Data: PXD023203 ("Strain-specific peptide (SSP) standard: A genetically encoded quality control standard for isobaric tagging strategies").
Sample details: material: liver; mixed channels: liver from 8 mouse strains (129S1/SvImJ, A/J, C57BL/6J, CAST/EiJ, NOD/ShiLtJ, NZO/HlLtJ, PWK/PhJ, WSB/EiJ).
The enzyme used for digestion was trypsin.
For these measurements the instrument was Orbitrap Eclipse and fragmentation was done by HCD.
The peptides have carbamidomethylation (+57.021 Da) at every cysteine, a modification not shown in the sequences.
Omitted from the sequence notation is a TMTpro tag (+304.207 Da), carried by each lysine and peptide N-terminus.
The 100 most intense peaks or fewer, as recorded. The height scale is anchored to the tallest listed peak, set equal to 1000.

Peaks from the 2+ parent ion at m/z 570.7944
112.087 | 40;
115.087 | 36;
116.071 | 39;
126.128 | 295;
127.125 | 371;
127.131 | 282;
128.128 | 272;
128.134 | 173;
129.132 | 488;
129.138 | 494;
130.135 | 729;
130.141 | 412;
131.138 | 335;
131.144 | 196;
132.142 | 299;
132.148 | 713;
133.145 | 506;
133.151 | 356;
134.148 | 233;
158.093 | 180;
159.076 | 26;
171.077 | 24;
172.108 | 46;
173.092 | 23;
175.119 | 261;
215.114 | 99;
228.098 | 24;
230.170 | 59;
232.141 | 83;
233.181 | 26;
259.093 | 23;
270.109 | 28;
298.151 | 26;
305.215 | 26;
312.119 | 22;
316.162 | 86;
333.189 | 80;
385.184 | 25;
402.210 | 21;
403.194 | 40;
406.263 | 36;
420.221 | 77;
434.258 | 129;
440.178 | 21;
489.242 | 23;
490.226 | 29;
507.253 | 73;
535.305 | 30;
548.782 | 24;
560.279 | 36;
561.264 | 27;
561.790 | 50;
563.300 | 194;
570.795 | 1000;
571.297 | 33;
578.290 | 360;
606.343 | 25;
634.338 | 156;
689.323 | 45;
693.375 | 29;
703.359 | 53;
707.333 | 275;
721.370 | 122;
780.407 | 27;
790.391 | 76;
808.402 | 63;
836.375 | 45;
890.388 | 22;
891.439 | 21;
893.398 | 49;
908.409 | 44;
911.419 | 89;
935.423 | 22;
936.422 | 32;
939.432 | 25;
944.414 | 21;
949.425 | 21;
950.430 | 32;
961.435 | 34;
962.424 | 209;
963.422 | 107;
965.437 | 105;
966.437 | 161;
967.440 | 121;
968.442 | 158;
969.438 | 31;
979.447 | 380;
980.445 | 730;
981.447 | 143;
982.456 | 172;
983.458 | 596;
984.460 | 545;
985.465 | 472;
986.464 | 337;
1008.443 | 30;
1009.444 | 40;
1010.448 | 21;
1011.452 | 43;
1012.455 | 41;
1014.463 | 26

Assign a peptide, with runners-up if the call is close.
EEASSTGR [very strong]

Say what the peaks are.
112.087 [imm R-NH3], 126.128 [reporter ion], 127.125 [reporter ion], 127.131 [reporter ion], 128.128 [reporter ion], 128.134 [reporter ion], 129.132 [reporter ion], 129.138 [reporter ion], 130.135 [reporter ion], 130.141 [reporter ion], 131.138 [reporter ion], 131.144 [reporter ion], 132.142 [reporter ion], 132.148 [reporter ion], 133.145 [reporter ion], 133.151 [reporter ion], 134.148 [reporter ion], 158.093 [y(1)-NH3], 159.076 [internal AS], 175.119 [y(1)], 215.114 [y(2)-NH3], 232.141 [y(2)], 305.215 [cleaved tag], 316.162 [y(3)-NH3], 333.189 [y(3)], 402.210 [y(4)-H2O], 403.194 [y(4)-NH3], 406.263 [a(1)], 420.221 [y(4)], 434.258 [b(1)], 489.242 [y(5)-H2O], 490.226 [y(5)-NH3], 507.253 [y(5)], 535.305 [a(2)], 560.279 [y(6)-H2O], 561.264 [y(6)-NH3], 561.790 [precursor-H2O++], 563.300 [b(2)], 570.795 [precursor++], 571.297 [precursor++ M+1], 578.290 [y(6)], 606.343 [a(3)], 634.338 [b(3)], 689.323 [y(7)-H2O], 693.375 [a(4)], 703.359 [b(4)-H2O], 707.333 [y(7)], 721.370 [b(4)], 780.407 [a(5)], 790.391 [b(5)-H2O], 808.402 [b(5)], 891.439 [b(6)-H2O]

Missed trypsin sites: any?
None.